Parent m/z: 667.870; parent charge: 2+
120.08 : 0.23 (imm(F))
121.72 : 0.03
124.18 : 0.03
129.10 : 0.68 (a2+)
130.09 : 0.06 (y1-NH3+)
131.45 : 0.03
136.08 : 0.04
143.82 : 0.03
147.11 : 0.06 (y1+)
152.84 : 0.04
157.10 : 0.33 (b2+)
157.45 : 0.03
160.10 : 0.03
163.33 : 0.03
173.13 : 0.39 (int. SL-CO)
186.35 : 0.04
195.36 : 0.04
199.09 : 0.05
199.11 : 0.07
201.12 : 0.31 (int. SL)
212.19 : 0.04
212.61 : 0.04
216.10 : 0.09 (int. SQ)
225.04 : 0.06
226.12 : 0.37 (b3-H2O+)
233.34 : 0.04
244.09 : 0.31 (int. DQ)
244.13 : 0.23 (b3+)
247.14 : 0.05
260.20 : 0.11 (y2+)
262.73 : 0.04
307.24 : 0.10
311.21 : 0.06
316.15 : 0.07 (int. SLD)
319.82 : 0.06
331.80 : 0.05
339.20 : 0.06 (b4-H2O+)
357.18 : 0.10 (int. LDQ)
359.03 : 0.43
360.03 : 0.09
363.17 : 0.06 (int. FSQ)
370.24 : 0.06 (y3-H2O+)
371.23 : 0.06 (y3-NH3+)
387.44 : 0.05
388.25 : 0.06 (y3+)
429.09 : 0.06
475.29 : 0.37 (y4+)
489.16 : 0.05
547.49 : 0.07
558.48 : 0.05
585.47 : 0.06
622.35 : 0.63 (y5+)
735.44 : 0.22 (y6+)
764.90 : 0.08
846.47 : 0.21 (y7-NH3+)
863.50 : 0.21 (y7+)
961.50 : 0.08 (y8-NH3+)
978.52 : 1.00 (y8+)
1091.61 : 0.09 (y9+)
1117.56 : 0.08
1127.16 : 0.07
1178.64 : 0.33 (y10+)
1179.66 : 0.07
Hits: {"GVSLDQIFSQLK": "99%"}
Calculated monoisotopic mass: 1333.7242 Da
Protein match: Translation initiation factor IF-2 (infB, A0A2K8U6V3)
Residues: 747-758
Protein's organism: Candidatus Thiodictyon
Precursor neutral mass: 1333.725 Da
Order not fixed by the main ion series: G1-V2

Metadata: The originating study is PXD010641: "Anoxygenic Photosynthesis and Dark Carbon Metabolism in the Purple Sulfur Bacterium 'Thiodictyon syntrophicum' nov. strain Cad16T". Source organism: Candidatus Thiodictyon syntrophicum str. Cad16. Experimental condition: strain: Cad16T; genome: GCA_002813775.1; material: cells from in situ dialysis bag culture; medium: autotrophic Pfennig's medium II; setting: Lake Cadagno chemocline, in situ. Cleaved with trypsin. Spectra were acquired by HCD fragmentation; the instrument was Q Exactive.